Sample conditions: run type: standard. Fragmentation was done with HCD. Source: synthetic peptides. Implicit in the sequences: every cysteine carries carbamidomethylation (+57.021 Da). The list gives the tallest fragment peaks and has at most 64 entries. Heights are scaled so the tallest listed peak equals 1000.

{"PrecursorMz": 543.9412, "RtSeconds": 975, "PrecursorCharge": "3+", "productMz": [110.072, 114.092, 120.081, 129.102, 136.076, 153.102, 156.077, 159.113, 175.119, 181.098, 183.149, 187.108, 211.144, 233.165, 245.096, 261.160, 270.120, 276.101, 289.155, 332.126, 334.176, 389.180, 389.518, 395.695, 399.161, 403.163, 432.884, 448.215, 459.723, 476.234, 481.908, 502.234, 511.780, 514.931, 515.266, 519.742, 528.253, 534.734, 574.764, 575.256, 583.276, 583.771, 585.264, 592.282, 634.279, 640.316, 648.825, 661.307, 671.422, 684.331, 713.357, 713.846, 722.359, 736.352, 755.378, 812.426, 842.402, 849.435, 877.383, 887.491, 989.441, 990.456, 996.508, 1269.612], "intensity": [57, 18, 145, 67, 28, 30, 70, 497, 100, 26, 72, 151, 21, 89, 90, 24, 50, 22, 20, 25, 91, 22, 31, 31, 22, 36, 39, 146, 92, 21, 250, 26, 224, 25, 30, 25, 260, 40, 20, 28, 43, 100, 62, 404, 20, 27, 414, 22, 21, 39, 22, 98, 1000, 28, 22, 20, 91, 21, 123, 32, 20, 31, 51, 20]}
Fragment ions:
ion	m/z
imm H	110.07
imm F	120.08
a2	159.11
y1	175.12
y3(2+)	181.10
b2	187.11
internal-FI-CO	233.17
internal-FI	261.16
b3	334.18
y7(2+)	395.70
y11(3+)	432.88
y4	448.22
y8(2+)	459.72
y12(3+)	481.91
y13(3+)	514.93
y13(3+) 13C	515.27
y9-NH3(2+)	519.74
y9(2+)	528.25
y10-H2O(2+)	583.28
y10-NH3(2+)	583.77
y10(2+)	592.28
y6	634.28
y11-NH3(2+)	640.32
y11(2+)	648.83
y12-H2O(2+)	713.36
y12-NH3(2+)	713.85
y12(2+)	722.36
Potential peptides:
- SVFIQHQRADSGER (prob. 99%)
Modified residues: none
Chemical formula: C68H108N24O23
Precursor error: -0.1 ppm
Matched intensity: 73%
Observed mass: 1628.802 Da
Residues whose order the peaks leave open: A9-D10, G12-E13